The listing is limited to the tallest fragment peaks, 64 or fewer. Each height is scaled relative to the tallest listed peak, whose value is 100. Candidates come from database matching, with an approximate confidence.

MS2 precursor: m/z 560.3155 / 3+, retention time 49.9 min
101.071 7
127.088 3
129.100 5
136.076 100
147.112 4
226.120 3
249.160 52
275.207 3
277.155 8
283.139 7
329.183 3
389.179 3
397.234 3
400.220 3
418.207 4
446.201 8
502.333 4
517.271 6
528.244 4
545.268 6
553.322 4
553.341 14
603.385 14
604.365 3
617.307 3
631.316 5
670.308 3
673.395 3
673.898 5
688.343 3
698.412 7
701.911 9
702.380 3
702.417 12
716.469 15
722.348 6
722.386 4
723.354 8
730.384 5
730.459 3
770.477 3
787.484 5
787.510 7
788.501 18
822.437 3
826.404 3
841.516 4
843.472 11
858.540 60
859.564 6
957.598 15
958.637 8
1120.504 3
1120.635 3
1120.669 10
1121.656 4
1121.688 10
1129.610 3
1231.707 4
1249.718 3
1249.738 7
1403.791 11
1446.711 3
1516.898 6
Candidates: {"YLGPQYVAAITNLKK": 0.99}
Calculated mass: 1677.9454 Da
Error: -12.3 ppm
Backbone bonds with an ion: 11 of 14
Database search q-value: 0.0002
Stretches of unproven order: Y1-L2, P4-Q5, N12-L13
Peak labels:
101.071 7 immonium Q
127.088 3 ?
129.100 5 ?
136.076 100 immonium Y
147.112 4 y1
226.120 3 PQ internal
249.160 52 a2
275.207 3 y2
277.155 8 b2
283.139 7 GPQ internal
329.183 3 ITN internal
389.179 3 PQY internal
397.234 3 ?
400.220 3 AITN internal
418.207 4 ?
446.201 8 GPQY internal
502.333 4 y4
517.271 6 ?
528.244 4 ?
545.268 6 ?
553.322 4 ?
553.341 14 ?
603.385 14 y5
604.365 3 ?
617.307 3 ?
631.316 5 ?
670.308 3 ?
673.395 3 y12++
673.898 5 ?
688.343 3 ?
698.412 7 ?
701.911 9 y13++
702.380 3 ?
702.417 12 y13++ isotope
716.469 15 y6
722.348 6 b6
722.386 4 ?
723.354 8 ?
730.384 5 ?
730.459 3 ?
770.477 3 y7-NH3
787.484 5 ?
787.510 7 y7
788.501 18 ?
822.437 3 ?
826.404 3 ?
841.516 4 y8-NH3
843.472 11 ?
858.540 60 y8
859.564 6 ?
957.598 15 y9
958.637 8 ?
1120.504 3 ?
1120.635 3 ?
1120.669 10 y10
1121.656 4 ?
1121.688 10 ?
1129.610 3 ?
1231.707 4 y11-NH3
1249.718 3 ?
1249.738 7 ?
1403.791 11 ?
1446.711 3 ?
1516.898 6 ?

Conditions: The study covers Pan troglodytes and Pongo pygmaeus. Protein digestion was performed with trypsin. The data come from Orbitrap Fusion.